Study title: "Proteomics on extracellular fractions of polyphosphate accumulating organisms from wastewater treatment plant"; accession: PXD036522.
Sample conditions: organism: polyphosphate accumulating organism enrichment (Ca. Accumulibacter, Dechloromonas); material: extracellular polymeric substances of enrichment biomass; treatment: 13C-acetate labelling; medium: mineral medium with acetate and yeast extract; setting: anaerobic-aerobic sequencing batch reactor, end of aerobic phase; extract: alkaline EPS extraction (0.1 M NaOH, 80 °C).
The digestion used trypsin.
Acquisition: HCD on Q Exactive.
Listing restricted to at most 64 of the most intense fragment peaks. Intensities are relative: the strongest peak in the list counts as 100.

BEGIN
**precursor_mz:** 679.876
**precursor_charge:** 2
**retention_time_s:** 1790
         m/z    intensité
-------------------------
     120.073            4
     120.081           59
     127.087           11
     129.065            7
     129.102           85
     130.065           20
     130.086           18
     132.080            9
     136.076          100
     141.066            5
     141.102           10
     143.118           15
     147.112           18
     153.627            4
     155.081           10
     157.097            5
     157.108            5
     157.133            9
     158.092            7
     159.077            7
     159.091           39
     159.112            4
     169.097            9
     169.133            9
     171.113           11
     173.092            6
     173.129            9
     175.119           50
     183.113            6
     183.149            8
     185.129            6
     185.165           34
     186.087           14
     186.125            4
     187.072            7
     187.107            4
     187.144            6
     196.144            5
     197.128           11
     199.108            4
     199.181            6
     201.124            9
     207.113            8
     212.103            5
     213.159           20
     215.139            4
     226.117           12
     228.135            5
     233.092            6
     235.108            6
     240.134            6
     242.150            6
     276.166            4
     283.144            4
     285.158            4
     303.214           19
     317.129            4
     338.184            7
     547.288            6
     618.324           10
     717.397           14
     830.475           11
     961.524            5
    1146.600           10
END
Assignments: 175.119: y1; 185.165: a2; 213.159: b2; 717.397: y7; 830.475: y8; 618.324: y6; 1146.600: y11; 158.092: y1-NH3; 547.288: y5; 961.524: y9; 157.108: y1-H2O
Peptide candidates: {"LVANMLVASGIDR": "secure, 99%"}
Modifications: none; Monoisotopic mass: 1357.7388 Da; Share of listed intensity explained: 20%; Measured neutral mass: 1357.737 Da